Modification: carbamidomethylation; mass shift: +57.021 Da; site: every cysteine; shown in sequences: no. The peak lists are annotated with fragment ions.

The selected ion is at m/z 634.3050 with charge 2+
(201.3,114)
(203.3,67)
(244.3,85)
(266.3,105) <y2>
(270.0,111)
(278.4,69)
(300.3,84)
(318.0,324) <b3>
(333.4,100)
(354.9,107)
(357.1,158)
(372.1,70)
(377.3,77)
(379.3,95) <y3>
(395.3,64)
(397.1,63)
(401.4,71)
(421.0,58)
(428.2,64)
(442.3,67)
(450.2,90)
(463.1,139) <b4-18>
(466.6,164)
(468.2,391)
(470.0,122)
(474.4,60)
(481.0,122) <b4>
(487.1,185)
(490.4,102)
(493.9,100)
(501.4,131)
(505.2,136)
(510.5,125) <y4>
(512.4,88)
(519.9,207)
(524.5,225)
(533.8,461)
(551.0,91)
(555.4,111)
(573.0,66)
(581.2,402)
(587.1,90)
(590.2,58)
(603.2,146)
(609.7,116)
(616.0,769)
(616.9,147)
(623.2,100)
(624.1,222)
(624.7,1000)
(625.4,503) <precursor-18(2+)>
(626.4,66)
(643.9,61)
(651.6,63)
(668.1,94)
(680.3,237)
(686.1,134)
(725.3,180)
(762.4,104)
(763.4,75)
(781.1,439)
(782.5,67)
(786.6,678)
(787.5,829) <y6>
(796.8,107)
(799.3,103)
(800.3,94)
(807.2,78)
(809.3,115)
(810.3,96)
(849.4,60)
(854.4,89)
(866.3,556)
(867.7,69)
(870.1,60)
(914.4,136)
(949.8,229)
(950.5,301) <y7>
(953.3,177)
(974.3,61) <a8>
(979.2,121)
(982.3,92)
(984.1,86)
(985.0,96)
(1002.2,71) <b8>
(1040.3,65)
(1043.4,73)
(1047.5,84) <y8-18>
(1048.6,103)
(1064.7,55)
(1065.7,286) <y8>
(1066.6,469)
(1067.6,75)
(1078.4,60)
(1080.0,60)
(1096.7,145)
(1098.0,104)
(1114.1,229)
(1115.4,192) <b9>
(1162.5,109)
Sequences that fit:
- DSDYYNMLLK[Label:13C(6)] (secure, 99%)
Modified residues: a heavy SILAC label on K10
Molecular formula: C50[13C]6H84N12O19S
Mass error: +4.5 ppm
Backbone bonds with an ion: 7 of 9
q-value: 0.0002
Protein match: AP-2 complex subunit beta (Ap2b1, Q9DBG3)
Residues: 273-282
Neutral mass: 1266.595 Da

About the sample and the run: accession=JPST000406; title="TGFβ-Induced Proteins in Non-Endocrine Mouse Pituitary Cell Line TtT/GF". The sample was obtained from Mus musculus. The sample: strain: TtT/GF; material: cultured cells; silac mix: vehicle (light) and SB431542 TGFβ receptor I inhibitor (heavy); fraction: fraction 1. Digest: trypsin. Measured on LTQ Orbitrap. Fragment m/z values are accurate only to about 0.5.